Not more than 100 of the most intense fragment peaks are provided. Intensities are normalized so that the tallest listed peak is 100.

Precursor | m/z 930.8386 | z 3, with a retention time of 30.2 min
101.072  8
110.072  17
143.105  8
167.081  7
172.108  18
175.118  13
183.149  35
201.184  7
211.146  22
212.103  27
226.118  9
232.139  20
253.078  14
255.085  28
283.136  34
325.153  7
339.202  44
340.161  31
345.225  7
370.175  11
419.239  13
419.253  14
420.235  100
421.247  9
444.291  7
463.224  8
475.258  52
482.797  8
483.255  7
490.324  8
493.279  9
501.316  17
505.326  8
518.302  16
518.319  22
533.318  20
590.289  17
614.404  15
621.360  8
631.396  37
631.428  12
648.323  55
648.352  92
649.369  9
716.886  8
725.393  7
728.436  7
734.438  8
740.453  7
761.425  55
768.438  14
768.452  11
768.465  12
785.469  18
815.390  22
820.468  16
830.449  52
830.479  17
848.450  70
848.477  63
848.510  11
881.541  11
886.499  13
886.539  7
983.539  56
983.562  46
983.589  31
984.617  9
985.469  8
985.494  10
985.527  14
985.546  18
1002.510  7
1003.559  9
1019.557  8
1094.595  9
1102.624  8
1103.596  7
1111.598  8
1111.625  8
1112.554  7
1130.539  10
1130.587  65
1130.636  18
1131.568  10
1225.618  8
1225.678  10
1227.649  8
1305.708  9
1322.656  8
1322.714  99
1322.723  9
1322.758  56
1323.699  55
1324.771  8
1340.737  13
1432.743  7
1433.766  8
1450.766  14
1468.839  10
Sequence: (itraq8)-DIDLSPGQPLQPNQPTGNLGVIGR
How sure: 99%
Modified residues: an iTRAQ 8-plex tag on the N-terminus
Theoretical neutral mass: 2789.4979 Da
Explained intensity: 51%
Backbone bonds with an ion: 21 of 23
Order not shown by the fragments: P6-Q8
Peak assignments: b1 at 420.235; y13 at 1322.714; b3 at 648.352; b8 at 1130.587; b5 at 848.477; b4 at 761.425; b10-NH3 at 1323.699; b5-H2O at 830.449; y10 at 983.562; internal QPL at 339.202; internal QPN at 340.161; internal PN at 212.103; y2 at 232.139; b2 at 533.318; y8 at 785.469; y5 at 501.316; a5 at 820.468; y6 at 614.404; y8-NH3 at 768.438; y14 at 1450.766; b10 at 1340.737; y9 at 886.499; y1 at 175.118; y12 at 1225.678; y11-NH3 at 1094.595; internal PGQPL at 493.279; internal QP at 226.118; y13-NH3 at 1305.708; b10-H2O at 1322.723; b9 at 1227.649; a2 at 505.326; y14-NH3 at 1433.766; y14-H2O++ at 716.886; y11 at 1111.625; Q immonium at 101.072; y3 at 345.225; internal PTGNL at 483.255; y7 at 728.436; y4 at 444.291; y14-H2O at 1432.743

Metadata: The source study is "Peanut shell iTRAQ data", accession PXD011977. Origin (species): Arachis hypogaea. The sample: run type: fraction series; material: shell; extract: high-pH reversed-phase peptide fraction; itraq channels: mixed treatment conditions. Digestion of the proteins employed trypsin. Which instrument? TripleTOF 5600.